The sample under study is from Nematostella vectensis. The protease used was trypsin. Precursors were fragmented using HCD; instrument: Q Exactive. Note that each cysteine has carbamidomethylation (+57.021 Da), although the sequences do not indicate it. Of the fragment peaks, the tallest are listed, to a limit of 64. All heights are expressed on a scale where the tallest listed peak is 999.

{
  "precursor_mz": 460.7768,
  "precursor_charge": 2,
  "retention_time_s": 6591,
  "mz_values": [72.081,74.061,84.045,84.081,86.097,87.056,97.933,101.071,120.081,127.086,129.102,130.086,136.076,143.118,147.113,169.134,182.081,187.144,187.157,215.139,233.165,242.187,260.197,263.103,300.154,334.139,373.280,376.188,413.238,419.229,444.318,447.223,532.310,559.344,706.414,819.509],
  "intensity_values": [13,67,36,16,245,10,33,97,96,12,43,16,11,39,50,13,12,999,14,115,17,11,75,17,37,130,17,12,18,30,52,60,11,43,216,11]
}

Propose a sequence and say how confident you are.
TLFDALLK, almost certain

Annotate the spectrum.
* 74.061 = a1
* 84.081 = immonium K-NH3
* 86.097 = immonium L/I
* 120.081 = immonium F
* 129.102 = y1-H2O
* 130.086 = y1-NH3
* 147.113 = y1
* 187.144 = a2
* 215.139 = b2
* 242.187 = y2-H2O
* 260.197 = y2
* 263.103 = int FD
* 300.154 = int DAL
* 334.139 = int FDA
* 373.280 = y3
* 376.188 = int LFD
* 413.238 = int DALL
* 444.318 = y4
* 447.223 = int LFDA
* 559.344 = y5
* 706.414 = y6

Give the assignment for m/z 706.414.
mz=706.414; ion=y6; description=the last 6 residues (FDALLK), charge 1+

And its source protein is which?
Fibronectin type-III domain-containing protein (NEMVEDRAFT_v1g242265, A7S1W3), residues 415 to 422.

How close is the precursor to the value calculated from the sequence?
+1.3 ppm, based on a calculated m/z of 460.7762.